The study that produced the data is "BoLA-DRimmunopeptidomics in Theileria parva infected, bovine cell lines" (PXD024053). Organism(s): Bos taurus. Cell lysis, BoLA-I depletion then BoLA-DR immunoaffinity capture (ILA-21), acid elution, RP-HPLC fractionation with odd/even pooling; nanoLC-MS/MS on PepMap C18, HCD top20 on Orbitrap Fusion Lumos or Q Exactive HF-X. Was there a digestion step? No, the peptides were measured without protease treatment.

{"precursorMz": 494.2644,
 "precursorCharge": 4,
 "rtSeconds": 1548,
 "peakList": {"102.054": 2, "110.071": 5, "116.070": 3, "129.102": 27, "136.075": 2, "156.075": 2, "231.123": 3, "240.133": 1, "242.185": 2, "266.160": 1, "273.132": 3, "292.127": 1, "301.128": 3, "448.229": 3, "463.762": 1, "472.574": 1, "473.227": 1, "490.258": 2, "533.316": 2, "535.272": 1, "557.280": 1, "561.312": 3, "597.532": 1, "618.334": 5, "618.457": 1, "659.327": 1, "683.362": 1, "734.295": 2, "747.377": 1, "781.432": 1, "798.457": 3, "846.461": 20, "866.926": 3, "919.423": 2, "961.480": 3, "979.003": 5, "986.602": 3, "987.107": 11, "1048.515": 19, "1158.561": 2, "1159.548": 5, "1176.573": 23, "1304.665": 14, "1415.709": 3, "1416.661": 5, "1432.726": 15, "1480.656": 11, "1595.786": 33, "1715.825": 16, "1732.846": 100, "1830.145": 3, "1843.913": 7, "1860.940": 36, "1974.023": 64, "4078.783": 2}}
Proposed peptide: IKHYQKQSDGLCRRLE [secure]
Mods: none | Monoisotopic mass: 1973.0265 Da | Mass error: +1.0 ppm | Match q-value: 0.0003 | Residues whose order the peaks leave open: G10-E16
Ion assignments: immonium E (102.054); immonium H (110.071); immonium Y (136.075); b2 (242.185); int(KH) (266.160); int(HY-CO) (273.132); int(YQ) (292.127); int(HY) (301.128); b7 2+ (463.762); int(KHYQ) (557.280); y5-NH3 (659.327); b6-NH3 (781.432); b6 (798.457); y7 (846.461); y14 2+ (866.926); y8 (961.480); y9 (1048.515); y10-H2O (1158.561); y10-NH3 (1159.548); y10 (1176.573); y11 (1304.665); y12-NH3 (1415.709); y12 (1432.726); y13 (1595.786); y14-NH3 (1715.825); y14 (1732.846); y15-NH3 (1843.913); y15 (1860.940); parent (1974.023)